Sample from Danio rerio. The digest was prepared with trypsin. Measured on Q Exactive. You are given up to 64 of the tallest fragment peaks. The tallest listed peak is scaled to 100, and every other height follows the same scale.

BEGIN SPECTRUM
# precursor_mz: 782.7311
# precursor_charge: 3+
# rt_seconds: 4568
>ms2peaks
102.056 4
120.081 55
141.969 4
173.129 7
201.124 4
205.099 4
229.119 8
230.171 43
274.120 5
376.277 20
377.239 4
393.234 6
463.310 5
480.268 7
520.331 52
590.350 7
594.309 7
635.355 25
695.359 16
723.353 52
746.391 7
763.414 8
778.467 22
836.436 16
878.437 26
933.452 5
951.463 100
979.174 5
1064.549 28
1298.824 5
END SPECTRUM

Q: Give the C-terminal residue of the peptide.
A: K (lysine).

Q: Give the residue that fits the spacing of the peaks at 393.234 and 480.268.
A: Observed difference: 87.034. Matching residue: serine (S). Residue mass: 87.032.

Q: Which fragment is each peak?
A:
376.277  y1 +K[TMT6plex]
463.310  y2 +S
520.331  y3 +G
635.355  y4 +D
763.414  y5 +Q
878.437  y6 +D
393.234  b1 +[TMT6plex]-Y
480.268  b2 +S
594.309  b3 +N
723.353  b4 +E
836.436  b5 +I
951.463  b6 +D
1064.549  b7 +L
746.391  y5-NH3
933.452  b6-H2O
695.359  a4
173.129  SI-CO internal
201.124  SI internal
205.099  FG internal
229.119  ID internal
102.056  imm. E
120.081  imm. F
230.171  intact tag

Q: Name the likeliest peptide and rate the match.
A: [TMT6plex]-YSNEIDLFGSIDQDGSK[TMT6plex] 99%

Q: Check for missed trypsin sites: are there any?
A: Zero missed sites.

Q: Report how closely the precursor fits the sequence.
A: Theoretical m/z = 782.7337, thus error = -3.3 ppm.

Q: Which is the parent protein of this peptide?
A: Prostaglandin E synthase 3 (ptges3b, Q6IQI3), residues 49 to 65.

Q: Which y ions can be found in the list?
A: y1, y2, y3, y4, y5 and y6.